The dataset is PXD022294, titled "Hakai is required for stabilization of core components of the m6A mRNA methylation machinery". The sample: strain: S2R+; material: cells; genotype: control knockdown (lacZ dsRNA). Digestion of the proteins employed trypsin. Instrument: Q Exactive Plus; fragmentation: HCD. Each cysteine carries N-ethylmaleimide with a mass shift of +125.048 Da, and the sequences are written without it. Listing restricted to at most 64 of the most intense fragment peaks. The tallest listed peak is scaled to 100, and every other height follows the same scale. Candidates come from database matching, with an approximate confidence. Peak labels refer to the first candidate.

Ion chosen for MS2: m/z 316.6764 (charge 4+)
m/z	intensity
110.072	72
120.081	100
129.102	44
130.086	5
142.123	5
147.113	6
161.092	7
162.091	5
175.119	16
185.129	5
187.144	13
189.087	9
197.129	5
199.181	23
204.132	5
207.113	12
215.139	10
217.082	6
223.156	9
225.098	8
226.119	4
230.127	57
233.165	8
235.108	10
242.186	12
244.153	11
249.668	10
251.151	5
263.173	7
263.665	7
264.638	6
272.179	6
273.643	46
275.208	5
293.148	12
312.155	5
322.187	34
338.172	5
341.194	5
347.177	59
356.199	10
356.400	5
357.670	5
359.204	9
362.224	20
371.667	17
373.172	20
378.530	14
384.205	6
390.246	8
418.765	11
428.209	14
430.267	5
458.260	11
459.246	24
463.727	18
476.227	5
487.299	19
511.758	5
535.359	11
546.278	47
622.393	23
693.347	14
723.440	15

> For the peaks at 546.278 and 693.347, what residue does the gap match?
Gap: 147.069 | Match: phenylalanine (F) | Residue mass: 147.068

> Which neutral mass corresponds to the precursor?
Subtract 1.00728 from the m/z and multiply the result by 4: 1262.676 Da.

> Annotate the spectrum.
m/z 175.119: y1 +R
m/z 322.187: y2 +F
m/z 459.246: y3 +H
m/z 230.127: y3++
m/z 546.278: y4 +S
m/z 273.643: y4++
m/z 693.347: y5 +F
m/z 347.177: y5++
m/z 511.758: y8++ +DTL
m/z 384.205: y9+++ +K
m/z 242.186: b2 +LK
m/z 458.260: b4 +DT
m/z 264.638: y4-H2O++
m/z 338.172: y5-H2O++
m/z 430.267: a4
m/z 187.144: internal-TL-CO
m/z 189.087: internal-DT-CO
m/z 197.129: internal-TL-H2O
m/z 207.113: internal-FS-CO
m/z 215.139: internal-TL
m/z 217.082: internal-DT
m/z 225.098: internal-SH
m/z 235.108: internal-FS
m/z 110.072: imm H
m/z 120.081: imm F

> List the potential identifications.
LKDTLFSHFR
Assignment confidence: very high, 99%

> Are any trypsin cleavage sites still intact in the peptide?
Missed cleavages: 1; C-terminal to K2.

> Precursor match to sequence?
Calculation gives m/z 316.6766, hence an error of -0.5 ppm.

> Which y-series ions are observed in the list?
y1, y2, y3, y4, y5, y8 and y9.

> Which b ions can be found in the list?
b2 and b4.